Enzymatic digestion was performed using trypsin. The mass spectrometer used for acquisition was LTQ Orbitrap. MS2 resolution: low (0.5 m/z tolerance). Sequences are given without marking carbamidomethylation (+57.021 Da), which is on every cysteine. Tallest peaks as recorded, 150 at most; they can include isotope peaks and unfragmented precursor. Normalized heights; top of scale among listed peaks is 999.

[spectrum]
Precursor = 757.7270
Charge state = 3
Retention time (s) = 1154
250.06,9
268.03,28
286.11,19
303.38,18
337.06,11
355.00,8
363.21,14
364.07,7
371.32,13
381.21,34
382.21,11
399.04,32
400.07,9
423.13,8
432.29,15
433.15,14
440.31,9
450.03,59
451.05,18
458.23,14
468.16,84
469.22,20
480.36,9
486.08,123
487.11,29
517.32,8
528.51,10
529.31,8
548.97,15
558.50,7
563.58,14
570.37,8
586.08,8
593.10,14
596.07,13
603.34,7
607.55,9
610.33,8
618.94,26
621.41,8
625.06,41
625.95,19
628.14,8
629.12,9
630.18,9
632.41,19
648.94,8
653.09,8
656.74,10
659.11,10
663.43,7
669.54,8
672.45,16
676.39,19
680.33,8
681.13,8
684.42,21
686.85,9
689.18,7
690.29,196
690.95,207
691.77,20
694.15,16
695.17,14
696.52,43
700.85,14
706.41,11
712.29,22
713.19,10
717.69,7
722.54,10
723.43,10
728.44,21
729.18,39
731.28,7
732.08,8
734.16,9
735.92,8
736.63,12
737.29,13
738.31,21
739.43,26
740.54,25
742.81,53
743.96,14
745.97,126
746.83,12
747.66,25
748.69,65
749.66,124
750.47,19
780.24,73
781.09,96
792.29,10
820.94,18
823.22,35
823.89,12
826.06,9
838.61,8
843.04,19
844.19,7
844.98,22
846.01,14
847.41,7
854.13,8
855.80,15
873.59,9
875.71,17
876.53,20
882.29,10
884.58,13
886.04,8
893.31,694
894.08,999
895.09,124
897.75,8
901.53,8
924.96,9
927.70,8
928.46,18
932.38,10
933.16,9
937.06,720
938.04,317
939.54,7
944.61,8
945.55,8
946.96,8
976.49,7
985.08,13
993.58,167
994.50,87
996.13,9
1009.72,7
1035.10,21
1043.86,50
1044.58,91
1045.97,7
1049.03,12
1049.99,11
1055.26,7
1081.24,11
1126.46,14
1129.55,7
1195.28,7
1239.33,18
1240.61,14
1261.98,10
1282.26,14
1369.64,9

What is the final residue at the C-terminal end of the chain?
The residue is arginine (R).

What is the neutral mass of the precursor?
In daltons, 2270.159, from (m/z − 1.00728) × 3.

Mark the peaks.
937.06 y_17(2+); 893.31 y_16(2+); 993.58 y_18(2+); 486.08 b_5; 468.16 b_5-18; 696.52 y_19(3+); 625.06 y_17(3+); 381.21 b_4-18; 399.04 b_4; 487.11 b_5 isotope; 268.03 b_3-18; 844.98 y_15(2+); 712.29 b_7; 728.44 y_6-17; 684.42 a_7; 1035.10 y_19-18(2+); 469.22 b_5-18 isotope; 382.21 b_4-18 isotope; 713.19 b_7 isotope; 400.07 b_4 isotope

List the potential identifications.
SPTLSPEPGYQGLAQLAEEKR
Confidence in the match: 0.99

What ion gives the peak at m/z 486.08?
Peak at m/z 486.08, assigned b_5: the first 5 residues (SPTLS), charge 1+.

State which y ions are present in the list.
y15, y16, y17, y18 and y19.

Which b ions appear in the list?
b4, b5 and b7.